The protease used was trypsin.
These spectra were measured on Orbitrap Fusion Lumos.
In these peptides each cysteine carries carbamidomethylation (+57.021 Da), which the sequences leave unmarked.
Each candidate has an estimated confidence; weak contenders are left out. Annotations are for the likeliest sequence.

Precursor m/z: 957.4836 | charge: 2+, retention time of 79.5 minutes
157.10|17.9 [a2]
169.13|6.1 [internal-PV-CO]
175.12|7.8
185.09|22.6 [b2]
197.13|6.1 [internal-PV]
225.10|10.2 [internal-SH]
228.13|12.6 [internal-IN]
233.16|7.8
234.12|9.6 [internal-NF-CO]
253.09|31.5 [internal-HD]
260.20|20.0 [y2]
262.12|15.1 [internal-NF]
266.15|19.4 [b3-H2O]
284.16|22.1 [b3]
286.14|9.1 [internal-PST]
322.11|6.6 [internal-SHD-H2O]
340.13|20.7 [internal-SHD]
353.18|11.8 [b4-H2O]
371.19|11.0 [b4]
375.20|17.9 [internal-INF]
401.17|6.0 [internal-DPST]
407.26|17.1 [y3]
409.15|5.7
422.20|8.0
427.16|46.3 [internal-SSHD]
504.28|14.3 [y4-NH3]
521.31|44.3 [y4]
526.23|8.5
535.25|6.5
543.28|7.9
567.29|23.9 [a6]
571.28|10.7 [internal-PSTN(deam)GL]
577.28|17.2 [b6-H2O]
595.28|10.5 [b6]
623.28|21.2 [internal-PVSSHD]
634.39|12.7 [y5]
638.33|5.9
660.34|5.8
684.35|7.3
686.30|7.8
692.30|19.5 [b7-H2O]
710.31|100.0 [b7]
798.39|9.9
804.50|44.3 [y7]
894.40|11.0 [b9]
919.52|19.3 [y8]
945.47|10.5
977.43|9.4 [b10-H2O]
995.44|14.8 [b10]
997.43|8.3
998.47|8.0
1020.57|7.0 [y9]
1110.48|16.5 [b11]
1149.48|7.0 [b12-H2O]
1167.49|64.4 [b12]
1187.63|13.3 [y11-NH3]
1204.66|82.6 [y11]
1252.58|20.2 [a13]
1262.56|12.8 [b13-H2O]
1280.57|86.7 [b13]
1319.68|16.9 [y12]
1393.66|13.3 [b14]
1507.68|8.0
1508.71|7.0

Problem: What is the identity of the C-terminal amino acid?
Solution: That is lysine (K).

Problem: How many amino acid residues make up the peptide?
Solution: 18 residues in total.

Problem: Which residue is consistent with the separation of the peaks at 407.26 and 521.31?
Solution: Between the peaks lies a gap of 114.05, matching asparagine (N), for which the residue mass is 114.04.

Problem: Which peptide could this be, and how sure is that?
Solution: {"SPVSSHDPSTN(deam)GLINFIK": "confident"}

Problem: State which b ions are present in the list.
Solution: b2, b3, b4, b6, b7, b9, b10, b11, b12, b13 and b14.

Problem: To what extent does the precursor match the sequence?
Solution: Taking 957.4838 as the calculated m/z, the error equals -0.2 ppm.